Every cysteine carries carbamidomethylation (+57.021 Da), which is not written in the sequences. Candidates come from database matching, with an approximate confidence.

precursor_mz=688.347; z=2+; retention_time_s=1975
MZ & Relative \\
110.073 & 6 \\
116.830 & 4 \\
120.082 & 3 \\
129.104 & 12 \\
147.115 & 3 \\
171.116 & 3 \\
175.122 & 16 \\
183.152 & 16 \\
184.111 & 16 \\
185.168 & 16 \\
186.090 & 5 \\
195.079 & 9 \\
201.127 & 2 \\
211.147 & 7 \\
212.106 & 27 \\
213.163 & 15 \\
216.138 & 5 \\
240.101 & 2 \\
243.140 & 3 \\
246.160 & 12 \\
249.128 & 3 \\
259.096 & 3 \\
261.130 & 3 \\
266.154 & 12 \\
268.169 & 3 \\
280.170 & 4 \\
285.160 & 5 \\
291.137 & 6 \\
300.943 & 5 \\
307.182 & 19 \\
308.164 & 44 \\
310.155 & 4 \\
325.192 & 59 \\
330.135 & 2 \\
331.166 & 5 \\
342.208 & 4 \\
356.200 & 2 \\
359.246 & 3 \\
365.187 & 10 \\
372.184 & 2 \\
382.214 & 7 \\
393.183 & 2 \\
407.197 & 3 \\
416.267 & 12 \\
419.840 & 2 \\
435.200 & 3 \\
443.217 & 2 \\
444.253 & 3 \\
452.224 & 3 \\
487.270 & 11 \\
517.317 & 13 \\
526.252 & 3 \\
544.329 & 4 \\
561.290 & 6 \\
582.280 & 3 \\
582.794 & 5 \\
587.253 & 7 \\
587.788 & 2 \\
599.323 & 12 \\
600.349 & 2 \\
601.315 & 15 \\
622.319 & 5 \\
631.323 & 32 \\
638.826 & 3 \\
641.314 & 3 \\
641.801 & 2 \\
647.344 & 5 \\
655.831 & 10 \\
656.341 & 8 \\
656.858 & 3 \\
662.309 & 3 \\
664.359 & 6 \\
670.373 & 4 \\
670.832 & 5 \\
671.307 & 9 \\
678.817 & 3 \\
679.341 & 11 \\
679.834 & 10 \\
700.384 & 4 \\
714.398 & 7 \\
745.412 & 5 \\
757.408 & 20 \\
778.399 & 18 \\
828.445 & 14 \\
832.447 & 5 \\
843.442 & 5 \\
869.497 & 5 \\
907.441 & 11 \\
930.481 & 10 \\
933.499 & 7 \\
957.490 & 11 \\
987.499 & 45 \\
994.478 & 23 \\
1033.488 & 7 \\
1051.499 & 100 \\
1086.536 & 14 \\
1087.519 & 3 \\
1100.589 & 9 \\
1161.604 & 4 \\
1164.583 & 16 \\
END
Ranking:
1. NPIGSENM[Oxidation]TGLAR (confidence 99%)
Modified residues: oxidation on M8; Theoretical neutral mass: 1374.6562 Da; Explained intensity: 64%; Bond coverage: 12 of 12; Precursor neutral mass: 1374.679 Da; Order not shown by the fragments: none
What each peak is:
m/z 171.116: internal IG
m/z 175.122: y1
m/z 183.152: internal PI-28
m/z 184.111: a2
m/z 195.079: b2-17
m/z 211.147: internal PI
m/z 212.106: b2
m/z 246.160: y2
m/z 268.169: internal PIG
m/z 307.182: b3-18
m/z 308.164: b3-17
m/z 325.192: b3
m/z 359.246: y3
m/z 365.187: b4-17
m/z 382.214: b4
m/z 416.267: y4
m/z 452.224: b5-17
m/z 517.317: y5
m/z 526.252: y10(2+)
m/z 582.794: y11(2+)
m/z 599.323: y12-64(2+)
m/z 622.319: y12-18(2+)
m/z 631.323: y12(2+)
m/z 664.359: y6
m/z 679.341: precursor-18(2+)
m/z 679.834: precursor-17(2+)
m/z 714.398: y7-64
m/z 778.399: y7
m/z 843.442: y8-64
m/z 907.441: y8
m/z 930.481: y9-64
m/z 987.499: y10-64
m/z 994.478: y9
m/z 1033.488: y10-18
m/z 1051.499: y10
m/z 1100.589: y11-64
m/z 1164.583: y11
Likely co-fragmented peptide: SKDITSIAPAM[Oxidation]AR, 2+, precursor 688.87. Ions: b2 216.138, b3 331.166, b4 444.253, y5 561.290, y7 745.412, y8 832.447, y9 933.499, y11 1161.604

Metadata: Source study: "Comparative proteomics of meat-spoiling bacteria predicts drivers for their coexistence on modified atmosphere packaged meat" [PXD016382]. Recorded for this sample: material: bacterial cells; medium: meat simulation medium; time: exponential growth phase. Protease used: trypsin. Spectra were recorded on Q Exactive HF-X using HCD fragmentation.